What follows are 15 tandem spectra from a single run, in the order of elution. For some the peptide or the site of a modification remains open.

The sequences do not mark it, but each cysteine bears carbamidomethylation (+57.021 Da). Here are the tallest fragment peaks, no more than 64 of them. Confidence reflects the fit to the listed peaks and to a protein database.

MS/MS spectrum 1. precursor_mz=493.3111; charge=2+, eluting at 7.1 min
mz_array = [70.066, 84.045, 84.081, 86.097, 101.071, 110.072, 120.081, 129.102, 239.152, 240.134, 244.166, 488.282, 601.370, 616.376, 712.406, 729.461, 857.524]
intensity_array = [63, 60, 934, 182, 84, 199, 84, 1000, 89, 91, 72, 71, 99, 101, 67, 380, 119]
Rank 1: KQIEIARK
Reliability: 0.90
Also possible: -
Elemental formula: C43H80N14O12; Precursor mass error: -0.4 ppm
Marked peaks: 129.102 is y1-H2O, 84.081 is immonium K-NH3, 729.461 is y6, 86.097 is immonium L/I, 857.524 is y7, 616.376 is y5, 240.134 is b2-NH3, 239.152 is b2-H2O, 101.071 is immonium Q, 84.045 is immonium E-H2O

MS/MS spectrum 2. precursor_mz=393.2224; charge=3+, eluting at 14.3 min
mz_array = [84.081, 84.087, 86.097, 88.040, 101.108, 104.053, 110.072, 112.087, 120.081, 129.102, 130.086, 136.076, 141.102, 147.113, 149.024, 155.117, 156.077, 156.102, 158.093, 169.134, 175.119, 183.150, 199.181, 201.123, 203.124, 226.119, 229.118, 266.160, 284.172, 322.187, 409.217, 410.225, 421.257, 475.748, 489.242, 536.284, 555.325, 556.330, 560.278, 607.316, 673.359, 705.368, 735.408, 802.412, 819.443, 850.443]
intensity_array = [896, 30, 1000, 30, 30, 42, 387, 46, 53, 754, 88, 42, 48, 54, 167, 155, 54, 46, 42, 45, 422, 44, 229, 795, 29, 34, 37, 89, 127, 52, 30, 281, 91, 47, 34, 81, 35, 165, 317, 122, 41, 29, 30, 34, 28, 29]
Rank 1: KVMPVEYRR
Reliability: 0.80
Also possible: -
Marked peaks: 84.081 is immonium K-NH3, 175.119 is y1, 410.225 is y6²⁺, 475.748 is y7²⁺, 112.087 is immonium R-NH3, 104.053 is immonium M, 158.093 is y1-NH3, 136.076 is immonium Y, 555.325 is b5, 802.412 is y6-NH3, 101.108 is a1, 705.368 is y5-NH3, 819.443 is y6

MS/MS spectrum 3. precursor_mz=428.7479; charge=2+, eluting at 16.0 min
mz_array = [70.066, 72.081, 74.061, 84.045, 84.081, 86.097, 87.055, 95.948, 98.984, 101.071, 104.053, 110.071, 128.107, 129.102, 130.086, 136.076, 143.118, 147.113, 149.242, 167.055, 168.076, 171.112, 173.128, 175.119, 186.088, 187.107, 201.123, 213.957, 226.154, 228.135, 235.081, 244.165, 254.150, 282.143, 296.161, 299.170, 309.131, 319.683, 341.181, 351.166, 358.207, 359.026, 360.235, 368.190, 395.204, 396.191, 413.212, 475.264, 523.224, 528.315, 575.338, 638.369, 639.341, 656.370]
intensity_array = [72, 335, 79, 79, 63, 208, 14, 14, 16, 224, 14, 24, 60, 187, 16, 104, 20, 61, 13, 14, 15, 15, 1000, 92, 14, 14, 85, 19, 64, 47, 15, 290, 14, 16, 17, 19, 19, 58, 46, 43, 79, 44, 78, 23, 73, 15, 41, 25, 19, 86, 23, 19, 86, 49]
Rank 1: TVQGLNPK
Reliability: 0.85
Also possible: -
Elemental formula: C37H65N11O12; Precursor mass error: -0.2 ppm
Marked peaks: 173.128 is a2, 72.081 is immonium V, 244.165 is y2, 101.071 is immonium Q, 86.097 is immonium L/I, 129.102 is y1-H2O, 528.315 is y5, 639.341 is y6-NH3, 201.123 is b2, 84.045 is immonium Q-NH3, 358.207 is y3, 74.061 is a1, 70.066 is immonium P, 226.154 is y2-H2O, 84.081 is immonium K-NH3, 147.113 is y1, 656.370 is y6, 228.135 is internal VQ, 341.181 is y3-NH3, 413.212 is internal QGLN, 368.190 is b4-H2O, 143.118 is internal GL-CO, 299.170 is internal QGL, 130.086 is y1-NH3, 171.112 is internal GL, 186.088 is internal QG, 87.055 is immonium N

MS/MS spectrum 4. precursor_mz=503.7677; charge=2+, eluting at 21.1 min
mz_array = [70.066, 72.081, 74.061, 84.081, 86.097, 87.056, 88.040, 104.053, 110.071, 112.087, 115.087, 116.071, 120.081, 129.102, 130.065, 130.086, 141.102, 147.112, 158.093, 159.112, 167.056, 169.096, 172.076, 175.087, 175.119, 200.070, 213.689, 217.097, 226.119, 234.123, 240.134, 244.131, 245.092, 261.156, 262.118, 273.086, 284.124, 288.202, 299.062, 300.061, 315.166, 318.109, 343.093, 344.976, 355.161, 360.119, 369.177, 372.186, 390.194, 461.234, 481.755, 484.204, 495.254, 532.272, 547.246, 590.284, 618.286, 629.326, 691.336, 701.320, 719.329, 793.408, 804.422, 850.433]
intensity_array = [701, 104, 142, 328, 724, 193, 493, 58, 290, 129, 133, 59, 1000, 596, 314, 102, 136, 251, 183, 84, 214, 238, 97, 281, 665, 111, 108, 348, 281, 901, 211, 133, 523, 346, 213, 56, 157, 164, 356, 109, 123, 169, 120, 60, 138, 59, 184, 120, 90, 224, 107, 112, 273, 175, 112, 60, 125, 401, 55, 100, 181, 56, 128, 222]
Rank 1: RGAMMATLR
Reliability: 0.90
Also possible: -
Elemental formula: C40H75N15O11S2; Precursor mass error: -0.3 ppm
Marked peaks: 86.097 is immonium L/I, 175.119 is y1, 495.254 is parent-NH3²⁺, 850.433 is y8, 158.093 is y1-NH3, 719.329 is b7, 288.202 is y2, 74.061 is immonium T, 112.087 is immonium R-NH3, 618.286 is b6, 547.246 is b5, 701.320 is b7-H2O, 104.053 is immonium M, 793.408 is y7, 691.336 is a7

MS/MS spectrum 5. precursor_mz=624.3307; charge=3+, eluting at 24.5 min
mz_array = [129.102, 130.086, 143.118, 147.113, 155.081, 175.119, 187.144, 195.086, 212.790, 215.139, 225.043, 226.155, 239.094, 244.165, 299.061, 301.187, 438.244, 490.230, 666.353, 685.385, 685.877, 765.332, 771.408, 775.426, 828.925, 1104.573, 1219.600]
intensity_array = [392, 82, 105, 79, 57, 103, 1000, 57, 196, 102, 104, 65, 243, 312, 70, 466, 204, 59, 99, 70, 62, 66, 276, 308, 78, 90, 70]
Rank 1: TLDGPHRSDLIVEHGPK
Reliability: 0.99
Also possible: -
Elemental formula: C81H131N25O26; Precursor mass error: +0.3 ppm
Marked peaks: 187.144 is a2, 301.187 is y3, 129.102 is y1-H2O, 244.165 is y2, 771.408 is y14²⁺, 438.244 is y4, 215.139 is b2, 666.353 is y6, 130.086 is y1-NH3, 147.113 is y1, 828.925 is y15²⁺, 226.155 is y2-H2O, 490.230 is b9²⁺, 155.081 is internal GP, 195.086 is internal HG

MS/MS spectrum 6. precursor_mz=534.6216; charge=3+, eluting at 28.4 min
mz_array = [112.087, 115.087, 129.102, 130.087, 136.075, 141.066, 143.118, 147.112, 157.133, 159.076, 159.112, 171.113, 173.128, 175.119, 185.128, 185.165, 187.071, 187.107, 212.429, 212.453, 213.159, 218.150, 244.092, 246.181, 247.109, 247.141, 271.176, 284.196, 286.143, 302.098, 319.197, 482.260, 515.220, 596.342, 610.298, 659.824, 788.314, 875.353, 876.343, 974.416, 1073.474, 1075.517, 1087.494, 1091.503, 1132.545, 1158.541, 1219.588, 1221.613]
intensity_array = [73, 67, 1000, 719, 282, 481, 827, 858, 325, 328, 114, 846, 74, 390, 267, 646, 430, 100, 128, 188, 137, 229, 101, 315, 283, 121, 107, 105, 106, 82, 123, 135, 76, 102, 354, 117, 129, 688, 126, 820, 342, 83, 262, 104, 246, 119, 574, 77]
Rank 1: VAIVSGSEERNDVVK
Reliability: 0.99
Also possible: -
Elemental formula: C67H116N20O25; Precursor mass error: +0.6 ppm
Marked peaks: 129.102 is y1-H2O, 147.112 is y1, 171.113 is b2, 143.118 is a2, 130.087 is y1-NH3, 1219.588 is y11, 610.298 is y11²⁺, 246.181 is y2, 284.196 is b3, 596.342 is b7-H2O, 515.220 is internal ERND, 173.128 is y3²⁺, 112.087 is immonium R-NH3

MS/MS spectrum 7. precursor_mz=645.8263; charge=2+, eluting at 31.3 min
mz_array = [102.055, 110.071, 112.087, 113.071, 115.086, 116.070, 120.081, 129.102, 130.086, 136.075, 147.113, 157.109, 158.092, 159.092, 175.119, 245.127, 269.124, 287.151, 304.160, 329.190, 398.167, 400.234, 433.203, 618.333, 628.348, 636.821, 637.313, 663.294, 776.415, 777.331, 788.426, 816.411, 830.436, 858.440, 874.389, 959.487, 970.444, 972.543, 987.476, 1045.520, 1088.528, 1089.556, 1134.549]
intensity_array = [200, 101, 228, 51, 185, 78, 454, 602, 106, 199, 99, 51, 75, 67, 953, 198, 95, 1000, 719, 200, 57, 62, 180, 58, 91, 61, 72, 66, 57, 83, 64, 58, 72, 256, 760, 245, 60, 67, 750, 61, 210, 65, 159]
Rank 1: unknown

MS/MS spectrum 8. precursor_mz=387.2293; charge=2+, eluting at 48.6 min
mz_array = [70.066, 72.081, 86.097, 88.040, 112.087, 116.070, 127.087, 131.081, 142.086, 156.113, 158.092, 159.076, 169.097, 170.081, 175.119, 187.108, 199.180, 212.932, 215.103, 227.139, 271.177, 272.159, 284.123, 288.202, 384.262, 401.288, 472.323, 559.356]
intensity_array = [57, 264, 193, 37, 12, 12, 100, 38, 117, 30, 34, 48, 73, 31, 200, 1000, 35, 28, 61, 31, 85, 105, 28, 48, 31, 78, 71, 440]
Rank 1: DVSALIR
Reliability: 0.90
Also possible: -
Elemental formula: C33H60N10O11; Precursor mass error: -0.3 ppm
Marked peaks: 187.108 is a2, 559.356 is y5, 72.081 is immonium V, 175.119 is y1, 86.097 is immonium L/I, 272.159 is internal SAL, 271.177 is y2-NH3, 401.288 is y3, 472.323 is y4, 215.103 is b2, 288.202 is y2, 159.076 is internal SA, 131.081 is internal SA-CO, 88.040 is a1, 158.092 is y1-NH3, 384.262 is y3-NH3, 284.123 is b3-H2O, 112.087 is immonium R-NH3

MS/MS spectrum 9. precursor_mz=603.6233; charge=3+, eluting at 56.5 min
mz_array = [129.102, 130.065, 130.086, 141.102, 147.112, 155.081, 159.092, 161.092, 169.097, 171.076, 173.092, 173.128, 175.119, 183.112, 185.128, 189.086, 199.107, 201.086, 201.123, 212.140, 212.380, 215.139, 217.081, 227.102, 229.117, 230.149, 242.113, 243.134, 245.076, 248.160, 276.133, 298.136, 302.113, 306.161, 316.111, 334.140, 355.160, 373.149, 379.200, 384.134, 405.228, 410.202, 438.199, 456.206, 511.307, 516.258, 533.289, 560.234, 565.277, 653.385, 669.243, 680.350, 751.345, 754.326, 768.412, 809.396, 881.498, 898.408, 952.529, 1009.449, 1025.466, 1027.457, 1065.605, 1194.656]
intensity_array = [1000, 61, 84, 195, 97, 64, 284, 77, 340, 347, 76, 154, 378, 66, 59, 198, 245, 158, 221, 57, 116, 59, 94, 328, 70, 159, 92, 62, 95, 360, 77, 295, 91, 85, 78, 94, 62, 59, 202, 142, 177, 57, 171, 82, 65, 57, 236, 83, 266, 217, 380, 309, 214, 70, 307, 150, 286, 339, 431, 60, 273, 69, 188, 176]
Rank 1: TKPAEGTPEFADWMTK
Reliability: 0.99
Also possible: -
Elemental formula: C81H121N19O26S; Precursor mass error: +1.6 ppm
Marked peaks: 129.102 is y1-H2O, 248.160 is y2, 898.408 is y7, 159.092 is immonium W, 565.277 is y4, 751.345 is y6, 379.200 is y3, 230.149 is b2, 147.112 is y1, 130.086 is y1-NH3, 1027.457 is y8, 1009.449 is y8-H2O, 212.140 is b2-H2O
Further peaks fit a co-eluting peptide: STAEDIELALDAAHKAR (3+), giving 175.119 is y1, 189.086 is b2, 511.307 is y4, 653.385 is y6, 768.412 is y7, 881.498 is y8, 952.529 is y9, 1194.656 is y11

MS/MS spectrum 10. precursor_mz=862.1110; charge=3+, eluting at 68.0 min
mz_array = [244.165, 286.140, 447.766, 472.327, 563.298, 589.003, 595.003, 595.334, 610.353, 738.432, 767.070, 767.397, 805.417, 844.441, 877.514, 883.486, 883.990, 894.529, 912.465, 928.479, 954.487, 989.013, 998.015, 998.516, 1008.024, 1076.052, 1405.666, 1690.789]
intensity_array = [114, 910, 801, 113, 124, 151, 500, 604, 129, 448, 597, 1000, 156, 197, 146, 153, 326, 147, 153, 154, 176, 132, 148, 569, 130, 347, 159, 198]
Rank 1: GLDMGVNDYLMRPIDRHELLAR
Reliability: 0.60
Also possible: -
Marked peaks: 286.140 is b3, 447.766 is y7²⁺, 767.070 is y19³⁺, 738.432 is y6, 1076.052 is y18-NH3²⁺, 1690.789 is b15, 883.486 is y14-NH3²⁺, 998.015 is y16-NH3²⁺, 894.529 is y7, 877.514 is y7-NH3, 610.353 is y10²⁺, 472.327 is y4

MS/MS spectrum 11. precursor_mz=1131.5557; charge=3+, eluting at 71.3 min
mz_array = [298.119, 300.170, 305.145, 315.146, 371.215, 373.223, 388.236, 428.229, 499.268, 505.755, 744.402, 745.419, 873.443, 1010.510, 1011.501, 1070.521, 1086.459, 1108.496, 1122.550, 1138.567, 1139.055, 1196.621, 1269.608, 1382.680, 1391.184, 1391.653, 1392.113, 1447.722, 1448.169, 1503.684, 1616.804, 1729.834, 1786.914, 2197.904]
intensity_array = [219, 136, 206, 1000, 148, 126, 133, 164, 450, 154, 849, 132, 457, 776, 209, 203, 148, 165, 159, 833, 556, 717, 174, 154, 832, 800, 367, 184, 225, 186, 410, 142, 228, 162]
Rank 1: ALWQIGADFDHGTGHGIGSYLSVHEGPQSISR
Reliability: 0.90
Also possible: -
Elemental formula: C150H222N44O47; Precursor mass error: +3.5 ppm
Marked peaks: 315.146 is internal WQ, 744.402 is y7, 1138.567 is y22²⁺, 1010.510 is y9, 1196.621 is y11, 873.443 is y8, 499.268 is b4, 1616.804 is y15, 1786.914 is y17, 1447.722 is y28²⁺, 1269.608 is y24²⁺, 428.229 is internal LWQ, 505.755 is y9²⁺, 371.215 is b3, 300.170 is internal LW

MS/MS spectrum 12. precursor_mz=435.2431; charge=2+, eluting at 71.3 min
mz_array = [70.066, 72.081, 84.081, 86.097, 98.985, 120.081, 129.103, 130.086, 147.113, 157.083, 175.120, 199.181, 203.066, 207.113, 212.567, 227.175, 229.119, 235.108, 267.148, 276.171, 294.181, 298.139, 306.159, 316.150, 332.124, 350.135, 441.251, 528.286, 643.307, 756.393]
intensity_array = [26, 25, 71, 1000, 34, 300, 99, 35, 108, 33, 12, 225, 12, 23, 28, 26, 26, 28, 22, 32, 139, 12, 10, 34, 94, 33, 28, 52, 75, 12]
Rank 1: LLDSFFK
Reliability: 0.90
Also possible: LLDAYFK (0.05)
More than one sequence is compatible with the scan.
Elemental formula: C43H64N8O11; Precursor mass error: +2.5 ppm
Marked peaks under the best match: 86.097 is immonium L/I, 120.081 is immonium F, 199.181 is a2, 294.181 is y2, 147.113 is y1, 129.103 is y1-H2O, 332.124 is internal DSF-H2O, 643.307 is y5, 84.081 is immonium K-NH3, 528.286 is y4, 130.086 is y1-NH3, 316.150 is internal LDS, 350.135 is internal DSF, 276.171 is y2-H2O, 441.251 is y3, 235.108 is internal SF, 229.119 is internal LD, 227.175 is b2, 207.113 is internal SF-CO, 756.393 is y6, 298.139 is internal LDS-H2O, 203.066 is internal DS

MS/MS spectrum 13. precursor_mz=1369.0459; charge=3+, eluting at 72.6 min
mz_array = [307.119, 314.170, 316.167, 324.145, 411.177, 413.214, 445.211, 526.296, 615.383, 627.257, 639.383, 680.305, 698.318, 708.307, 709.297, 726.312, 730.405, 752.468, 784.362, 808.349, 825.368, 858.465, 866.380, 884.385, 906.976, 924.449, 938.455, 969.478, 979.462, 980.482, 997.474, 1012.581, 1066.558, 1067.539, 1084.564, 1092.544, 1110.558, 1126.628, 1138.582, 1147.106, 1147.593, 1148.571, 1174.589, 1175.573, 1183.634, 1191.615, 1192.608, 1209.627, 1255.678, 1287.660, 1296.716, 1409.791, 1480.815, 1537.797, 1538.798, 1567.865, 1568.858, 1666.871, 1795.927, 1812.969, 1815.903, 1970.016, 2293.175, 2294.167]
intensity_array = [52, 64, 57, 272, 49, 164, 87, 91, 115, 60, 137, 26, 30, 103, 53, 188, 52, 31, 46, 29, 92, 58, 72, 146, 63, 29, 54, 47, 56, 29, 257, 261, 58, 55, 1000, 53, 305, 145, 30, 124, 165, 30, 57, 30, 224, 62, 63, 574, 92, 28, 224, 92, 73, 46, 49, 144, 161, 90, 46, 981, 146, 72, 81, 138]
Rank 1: no reliable match

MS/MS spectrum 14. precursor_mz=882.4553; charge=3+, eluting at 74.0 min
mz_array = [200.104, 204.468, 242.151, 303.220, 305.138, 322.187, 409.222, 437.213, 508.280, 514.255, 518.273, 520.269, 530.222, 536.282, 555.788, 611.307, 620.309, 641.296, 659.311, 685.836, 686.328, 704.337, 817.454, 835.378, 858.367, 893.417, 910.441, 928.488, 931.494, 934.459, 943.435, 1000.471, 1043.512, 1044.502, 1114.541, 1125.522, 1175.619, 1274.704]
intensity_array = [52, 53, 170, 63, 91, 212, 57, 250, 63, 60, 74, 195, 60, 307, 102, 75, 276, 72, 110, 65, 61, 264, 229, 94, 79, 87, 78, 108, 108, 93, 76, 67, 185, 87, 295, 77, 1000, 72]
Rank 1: unassigned

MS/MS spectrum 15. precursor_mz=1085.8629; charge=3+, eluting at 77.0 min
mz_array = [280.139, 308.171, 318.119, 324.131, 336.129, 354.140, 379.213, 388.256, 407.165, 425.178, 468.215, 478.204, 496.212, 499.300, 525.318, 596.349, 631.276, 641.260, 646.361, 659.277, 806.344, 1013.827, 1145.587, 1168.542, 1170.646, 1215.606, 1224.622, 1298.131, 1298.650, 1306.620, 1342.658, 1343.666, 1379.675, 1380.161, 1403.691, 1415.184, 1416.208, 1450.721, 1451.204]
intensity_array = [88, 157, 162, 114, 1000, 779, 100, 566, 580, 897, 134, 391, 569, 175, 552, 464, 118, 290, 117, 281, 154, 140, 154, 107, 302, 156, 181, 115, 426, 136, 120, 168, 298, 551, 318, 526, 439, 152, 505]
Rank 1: none found

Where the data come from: Species: Hyphomicrobium sp. MC8b. The sample was digested using trypsin. Measurements were performed with Q Exactive HF as the instrument.